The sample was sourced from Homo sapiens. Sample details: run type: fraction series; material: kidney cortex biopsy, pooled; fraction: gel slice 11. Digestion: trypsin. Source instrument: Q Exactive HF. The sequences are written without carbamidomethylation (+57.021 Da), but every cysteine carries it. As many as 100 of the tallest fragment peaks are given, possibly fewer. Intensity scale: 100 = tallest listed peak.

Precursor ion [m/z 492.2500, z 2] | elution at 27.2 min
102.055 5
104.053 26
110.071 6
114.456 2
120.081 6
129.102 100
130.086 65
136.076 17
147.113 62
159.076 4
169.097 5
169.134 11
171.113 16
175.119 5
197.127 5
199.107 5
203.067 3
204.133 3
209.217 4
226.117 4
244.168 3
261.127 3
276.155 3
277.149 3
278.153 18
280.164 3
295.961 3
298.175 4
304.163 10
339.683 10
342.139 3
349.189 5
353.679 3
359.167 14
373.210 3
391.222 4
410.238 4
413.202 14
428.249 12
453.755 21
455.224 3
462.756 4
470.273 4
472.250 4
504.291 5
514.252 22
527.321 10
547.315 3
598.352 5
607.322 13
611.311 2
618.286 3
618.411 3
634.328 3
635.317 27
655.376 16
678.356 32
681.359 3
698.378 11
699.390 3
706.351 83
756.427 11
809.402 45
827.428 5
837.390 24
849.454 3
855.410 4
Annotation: y1 +K (147.113) | y2 +M (278.153) | y3 +A (349.189) | y6^2 +RLY (391.222) | b2 +SD (203.067) | b3 +R (359.167) | b4 +L (472.250) | b5 +Y (635.317) | b6 +A (706.351) | b6^2 (353.679) | b7 +M (837.390) | y1-H2O (129.102) | y1-NH3 (130.086) | y2-NH3 (261.127) | b3-NH3 (342.139) | b4-NH3 (455.224) | b5-NH3 (618.286) | a5 (607.322) | a6 (678.356) | a7 (809.402) | int RLYA (504.291) | Imm-M (104.053) | Imm-Y (136.076)
Peptide call: SDRLYAMK [high, 90%]
Mods: none
Theoretical neutral mass: 982.4906 Da
Explained intensity: 67%
Backbone bonds with an ion: 6 of 7
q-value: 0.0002
Species: Homo sapiens
Stretches of unproven order: S1-D2
Likely interfering peptide: LRAELDEVNKSAK (3+), giving b4 (470.273) | y5 (547.315) | b6 (698.378) | b7 (827.428)